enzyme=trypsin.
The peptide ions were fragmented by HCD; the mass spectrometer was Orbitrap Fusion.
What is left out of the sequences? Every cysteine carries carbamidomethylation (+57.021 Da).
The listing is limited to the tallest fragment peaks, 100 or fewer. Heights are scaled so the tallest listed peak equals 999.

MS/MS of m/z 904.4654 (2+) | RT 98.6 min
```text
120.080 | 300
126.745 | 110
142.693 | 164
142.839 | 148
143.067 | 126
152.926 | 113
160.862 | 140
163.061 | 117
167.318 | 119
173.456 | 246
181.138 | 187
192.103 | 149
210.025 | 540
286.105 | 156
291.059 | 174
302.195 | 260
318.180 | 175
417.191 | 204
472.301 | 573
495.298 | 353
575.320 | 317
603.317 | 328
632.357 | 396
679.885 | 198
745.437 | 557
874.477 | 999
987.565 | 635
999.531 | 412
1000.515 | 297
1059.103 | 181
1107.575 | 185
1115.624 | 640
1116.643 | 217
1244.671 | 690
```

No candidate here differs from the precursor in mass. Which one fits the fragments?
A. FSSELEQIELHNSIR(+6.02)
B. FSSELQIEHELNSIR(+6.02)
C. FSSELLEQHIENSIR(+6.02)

A (FSSELEQIELHNSIR(+6.02)). Matched fragment ions of the b and y series: 8 for A, 4 for B and 4 for C.

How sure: secure
Fragment ions: 120.080 (F immonium) | 181.138 (y(1)) | 495.298 (y(4)) | 632.357 (y(5)) | 745.437 (y(6)) | 874.477 (y(7)) | 987.565 (y(8)) | 1115.624 (y(9)) | 1244.671 (y(10))